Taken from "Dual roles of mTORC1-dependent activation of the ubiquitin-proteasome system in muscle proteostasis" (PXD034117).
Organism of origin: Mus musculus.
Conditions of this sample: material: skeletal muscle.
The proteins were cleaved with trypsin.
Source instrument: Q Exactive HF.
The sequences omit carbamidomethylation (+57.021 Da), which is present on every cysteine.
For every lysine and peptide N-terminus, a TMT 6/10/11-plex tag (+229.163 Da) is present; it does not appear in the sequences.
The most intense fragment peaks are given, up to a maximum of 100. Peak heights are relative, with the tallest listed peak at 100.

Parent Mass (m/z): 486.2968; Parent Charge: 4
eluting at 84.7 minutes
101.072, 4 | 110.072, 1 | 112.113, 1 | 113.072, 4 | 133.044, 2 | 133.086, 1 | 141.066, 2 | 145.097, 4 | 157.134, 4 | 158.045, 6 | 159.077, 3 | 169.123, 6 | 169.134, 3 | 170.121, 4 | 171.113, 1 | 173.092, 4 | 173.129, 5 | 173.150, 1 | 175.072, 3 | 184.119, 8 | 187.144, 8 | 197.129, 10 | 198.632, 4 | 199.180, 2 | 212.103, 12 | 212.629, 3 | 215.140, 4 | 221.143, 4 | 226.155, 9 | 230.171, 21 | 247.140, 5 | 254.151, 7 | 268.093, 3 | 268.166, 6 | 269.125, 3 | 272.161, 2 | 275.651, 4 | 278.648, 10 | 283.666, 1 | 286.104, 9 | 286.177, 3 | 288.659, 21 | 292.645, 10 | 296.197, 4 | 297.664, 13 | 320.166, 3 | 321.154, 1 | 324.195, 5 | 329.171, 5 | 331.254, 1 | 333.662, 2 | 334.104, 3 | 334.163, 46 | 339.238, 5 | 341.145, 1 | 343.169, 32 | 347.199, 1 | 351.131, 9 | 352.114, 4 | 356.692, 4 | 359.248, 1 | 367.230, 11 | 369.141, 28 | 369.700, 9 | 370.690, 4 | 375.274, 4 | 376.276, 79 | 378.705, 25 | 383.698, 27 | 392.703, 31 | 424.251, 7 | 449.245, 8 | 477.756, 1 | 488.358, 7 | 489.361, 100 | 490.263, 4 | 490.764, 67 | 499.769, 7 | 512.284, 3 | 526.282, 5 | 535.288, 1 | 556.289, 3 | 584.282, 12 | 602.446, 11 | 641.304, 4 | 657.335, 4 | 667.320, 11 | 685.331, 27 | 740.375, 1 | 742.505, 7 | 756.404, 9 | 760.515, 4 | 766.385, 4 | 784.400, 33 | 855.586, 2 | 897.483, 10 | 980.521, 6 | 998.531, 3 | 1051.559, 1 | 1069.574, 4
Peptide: HGCTVLTALGTILK (prob. 99%)
Mods: only the fixed ones; Formula: C81[13C]8H154N20[15N]2O23S; Calculated monoisotopic mass: 1941.1487 Da; Precursor error: +4.8 ppm; Share of listed intensity explained: 71%; Bond coverage: 12 of 13; Source protein: Myoglobin (Mb, P04247); Species: Mus musculus; Neutral mass: 1941.158 Da
Peak annotations: y1 = 376.28, y2 = 489.36, y3 = 602.45, y5 = 760.52, b1 = 367.23, b1++ = 184.12, b2 = 424.25, b2++ = 212.63, b3 = 584.28, b3++ = 292.65, b4 = 685.33, b4++ = 343.17, b5 = 784.40, b5++ = 392.70, b6 = 897.48, b6++ = 449.25, b7 = 998.53, b7++ = 499.77, b8 = 1069.57, b8++ = 535.29, y1-NH3 = 359.25, y5-H2O = 742.51, y6-H2O = 855.59, b4-H2O = 667.32, b4-H2O++ = 334.16, b5-H2O = 766.39, b5-H2O++ = 383.70, b7-H2O = 980.52, b7-H2O++ = 490.76, b8-H2O = 1051.56, b8-H2O++ = 526.28, a1 = 339.24, a3 = 556.29, a4 = 657.34, a5 = 756.40, int. GT-H2O = 141.07, int. TA-CO = 145.10, int. GT = 159.08, int. LG = 171.11, int. TA = 173.09, int. LT-CO = 187.14, int. LT-H2O = 197.13, int. LT = 215.14, int. LGT-H2O = 254.15, int. LTA-H2O = 268.17, int. LGT = 272.16, int. LTA = 286.18, immonium H = 110.07, immonium C(cam) = 133.04, tag ion = 230.17